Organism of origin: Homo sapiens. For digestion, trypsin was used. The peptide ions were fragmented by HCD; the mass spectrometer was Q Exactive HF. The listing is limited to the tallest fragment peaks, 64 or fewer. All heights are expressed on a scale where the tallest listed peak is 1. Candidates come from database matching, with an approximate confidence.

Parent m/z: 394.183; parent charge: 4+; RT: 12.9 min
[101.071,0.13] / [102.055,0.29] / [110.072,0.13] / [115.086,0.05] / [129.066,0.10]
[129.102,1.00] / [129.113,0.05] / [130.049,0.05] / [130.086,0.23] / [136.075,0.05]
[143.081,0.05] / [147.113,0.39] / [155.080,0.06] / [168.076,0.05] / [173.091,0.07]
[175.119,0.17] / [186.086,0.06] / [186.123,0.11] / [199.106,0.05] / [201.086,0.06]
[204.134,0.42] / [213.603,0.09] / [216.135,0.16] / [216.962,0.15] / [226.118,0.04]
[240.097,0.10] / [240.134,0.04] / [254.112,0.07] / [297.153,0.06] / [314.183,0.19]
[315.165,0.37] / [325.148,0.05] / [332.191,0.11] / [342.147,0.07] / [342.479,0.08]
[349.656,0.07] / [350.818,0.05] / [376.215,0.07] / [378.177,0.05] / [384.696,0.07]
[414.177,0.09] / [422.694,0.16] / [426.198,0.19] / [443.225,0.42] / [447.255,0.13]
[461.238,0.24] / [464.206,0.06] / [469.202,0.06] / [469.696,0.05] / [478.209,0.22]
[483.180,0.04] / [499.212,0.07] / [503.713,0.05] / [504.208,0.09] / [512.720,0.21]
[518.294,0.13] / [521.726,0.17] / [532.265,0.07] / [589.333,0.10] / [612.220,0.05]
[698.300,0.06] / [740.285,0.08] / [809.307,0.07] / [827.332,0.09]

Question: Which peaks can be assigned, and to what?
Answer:
y1 +K 147.113
y2 +G 204.134
y3 +Q 332.191
y4 +E 461.238
y5 +A 532.265
b2 +SK 216.135
b3++ +E 173.091
b6 +ESH 698.300
b6++ 349.656
b7++ +E 414.177
b8++ +Q 478.209
b9++ +S 521.726
y1-H2O 129.102
y1-NH3 130.086
y2-H2O 186.123
y3-H2O 314.183
y3-NH3 315.165
y4-H2O 443.225
b2-NH3 199.106
b8-H2O++ 469.202
b8-NH3++ 469.696
b9-H2O++ 512.720
internal QG 186.086
internal AE 201.086
internal EESH 483.180
Q immonium 101.071
E immonium 102.055
H immonium 110.072

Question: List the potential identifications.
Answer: SKEESHEQSAEQGK
Match confidence: 0.99

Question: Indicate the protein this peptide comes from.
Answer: SPARC-like protein 1 (SPARCL1, Q14515), residues 76 to 89.

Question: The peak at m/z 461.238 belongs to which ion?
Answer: What appears at m/z 461.238 is y4, namely the last 4 residues (EQGK), charge 1+.